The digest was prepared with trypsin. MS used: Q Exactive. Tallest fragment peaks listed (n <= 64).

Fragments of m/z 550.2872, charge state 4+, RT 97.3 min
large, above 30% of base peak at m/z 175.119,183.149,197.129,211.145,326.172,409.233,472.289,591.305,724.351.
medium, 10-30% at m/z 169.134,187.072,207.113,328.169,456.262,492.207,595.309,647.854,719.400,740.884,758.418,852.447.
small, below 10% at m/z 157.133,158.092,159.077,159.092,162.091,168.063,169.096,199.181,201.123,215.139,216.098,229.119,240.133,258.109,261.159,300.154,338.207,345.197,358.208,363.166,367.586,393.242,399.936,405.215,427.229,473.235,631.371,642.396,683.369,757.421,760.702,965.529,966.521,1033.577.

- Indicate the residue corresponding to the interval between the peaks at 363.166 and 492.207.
  It works out to 129.041, which fits glutamate (E) (residue mass 129.043).

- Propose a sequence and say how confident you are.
  * FSQELLDALDTLKEWPHR, 0.99

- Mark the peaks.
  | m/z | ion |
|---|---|
| 158.092 | y1-NH3 |
| 159.092 | Imm-W |
| 175.119 | y1 |
| 207.113 | a2 |
| 300.154 | internal-LDA |
| 363.166 | b3 |
| 409.233 | y3 |
| 492.207 | b4 |
| 591.305 | y9^2 |
| 595.309 | y4 |
| 647.854 | y10^2 |
| 683.369 | y11^2 |
| 724.351 | y5 |
| 740.884 | y12^2 |
| 852.447 | y6 |
| 965.529 | y7 |

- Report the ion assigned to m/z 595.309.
  The peak at m/z 595.309 is y4: the last 4 residues (WPHR), charge 1+.

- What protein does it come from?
  Leucine--tRNA ligase (leuS, Q1D366), residues 198 to 215.